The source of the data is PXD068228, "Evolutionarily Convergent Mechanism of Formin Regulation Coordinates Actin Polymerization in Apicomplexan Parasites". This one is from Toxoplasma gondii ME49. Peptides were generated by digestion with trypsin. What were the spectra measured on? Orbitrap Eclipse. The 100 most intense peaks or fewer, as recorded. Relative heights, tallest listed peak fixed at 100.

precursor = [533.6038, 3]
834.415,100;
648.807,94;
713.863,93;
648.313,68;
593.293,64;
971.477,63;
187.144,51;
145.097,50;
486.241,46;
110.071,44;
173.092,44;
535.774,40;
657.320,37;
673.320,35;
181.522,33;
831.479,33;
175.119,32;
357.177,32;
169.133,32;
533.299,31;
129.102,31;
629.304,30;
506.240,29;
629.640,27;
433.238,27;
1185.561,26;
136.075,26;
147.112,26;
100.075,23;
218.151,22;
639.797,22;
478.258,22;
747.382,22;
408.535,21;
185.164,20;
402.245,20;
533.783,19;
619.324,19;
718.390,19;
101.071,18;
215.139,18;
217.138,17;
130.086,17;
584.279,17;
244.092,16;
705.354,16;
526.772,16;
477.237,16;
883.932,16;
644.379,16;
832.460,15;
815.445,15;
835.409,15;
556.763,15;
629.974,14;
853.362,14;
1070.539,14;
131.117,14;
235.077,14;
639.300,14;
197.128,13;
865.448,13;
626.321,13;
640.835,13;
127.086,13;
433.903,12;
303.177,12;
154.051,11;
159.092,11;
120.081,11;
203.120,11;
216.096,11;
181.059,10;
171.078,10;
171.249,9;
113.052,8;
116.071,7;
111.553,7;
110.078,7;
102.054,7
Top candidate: ATLQDVHSQLC[+57.0215]QAK
Conf.: 99%
Modifications: carbamidomethylation on C11; Precursor mass error: +0.8 ppm; Bond coverage: 11 of 13; Source protein: Uncharacterized protein (TGME49_313480, S8ERD7); Location: 544-557; Organism: Toxoplasma gondii; Order not fixed by the main ion series: A1-T2, C11-Q12
Annotated peaks:
mz,ion
147.112,y_1
218.151,y_2
506.240,y_4
619.324,y_5
747.382,y_6
834.415,y_7
971.477,y_8
486.241,y_8^2
1070.539,y_9
535.774,y_9^2
1185.561,y_10
593.293,y_10^2
657.320,y_11^2
713.863,y_12^2
173.092,b_2
129.102,y_1-H2O
130.086,y_1-NH3
477.237,y_8-H2O^2
526.772,y_9-H2O^2
584.279,y_10-H2O^2
648.313,y_11-H2O^2
648.807,y_11-NH3^2
705.354,y_12-NH3^2
145.097,a_2
187.144,internal-TL-CO
197.128,internal-TL-H2O
215.139,internal-TL
216.096,internal-SQ
244.092,internal-QD
357.177,internal-LQD
101.071,imm(Q)
110.071,imm(H)